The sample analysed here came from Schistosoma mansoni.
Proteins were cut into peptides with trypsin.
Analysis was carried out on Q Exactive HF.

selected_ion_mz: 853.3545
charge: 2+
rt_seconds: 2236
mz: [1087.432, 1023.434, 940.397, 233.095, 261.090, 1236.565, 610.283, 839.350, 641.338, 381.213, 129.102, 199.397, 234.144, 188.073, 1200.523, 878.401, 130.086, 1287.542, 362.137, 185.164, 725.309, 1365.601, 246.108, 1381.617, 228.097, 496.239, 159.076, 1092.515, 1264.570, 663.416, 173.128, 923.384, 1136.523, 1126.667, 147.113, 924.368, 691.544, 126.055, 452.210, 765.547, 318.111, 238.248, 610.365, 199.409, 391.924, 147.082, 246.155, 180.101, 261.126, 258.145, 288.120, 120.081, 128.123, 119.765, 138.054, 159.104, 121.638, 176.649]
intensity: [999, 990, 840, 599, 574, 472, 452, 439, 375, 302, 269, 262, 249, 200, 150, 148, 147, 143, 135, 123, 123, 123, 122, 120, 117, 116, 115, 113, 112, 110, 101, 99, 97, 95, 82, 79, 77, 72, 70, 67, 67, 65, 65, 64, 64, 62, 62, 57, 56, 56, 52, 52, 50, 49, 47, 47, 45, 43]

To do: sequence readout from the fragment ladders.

The neutral mass of the precursor (m/z 853.3545, 2+) is 1704.694 Da.

y-ion ladder, read starting at the C-terminus, from H2O plus a proton (19.018):
y1 147.113: +128.095 = K
y2 234.144: +87.031 = S
y3 381.213: +147.069 = F
y4 496.239: +115.026 = D
y5 610.283: +114.044 = N
y6 725.309: +115.026 = D
y7 839.350: +114.041 = N
y8 940.397: +101.047 = T
y9 1087.432: +147.035 = M(+15.99)
y10 1200.523: +113.091 = L/I
y11 1287.542: +87.019 = S
MH+ minus the last y ion: 418.16 = a gap, left open

b series read N-terminus first; origin at a proton (1.007):
b2 261.090: +260.083 = perhaps E + M (order unknown)
b3 362.137: +101.047 = T

Given the precursor mass, the b ion at 362.137 and the y ion at 1287.542 break bonds that are 57.03 apart: G

The steps fix (260.083 Da)TGSLM[Oxidation]TNDNDFSK, where a mass stands for residues that they leave open. L stands for leucine or isoleucine, which have the same mass.

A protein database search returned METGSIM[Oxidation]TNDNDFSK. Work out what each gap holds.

Gap 260.083 -> ME (260.083)
The whole peptide comes to 1704.697 Da, against 1704.694 measured.

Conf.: near certain
Peak identities:
immonium F: 120.08
y1-H2O: 129.10
y1-NH3: 130.09
y1: 147.11
TG internal: 159.08
TGS-H2O internal: 228.10
a2: 233.10
y2: 234.14
TGS internal: 246.11
GSI internal: 258.15
b2: 261.09
IM[Oxidation] internal: 261.13
ETG internal: 288.12
b3: 362.14
y3: 381.21
y4: 496.24
y5: 610.28
y6: 725.31
y7: 839.35
y8: 940.40
y9-CH4SO: 1023.43
y9: 1087.43
y10-CH4SO: 1136.52
y10: 1200.52
y11: 1287.54
y13-CH4SO: 1381.62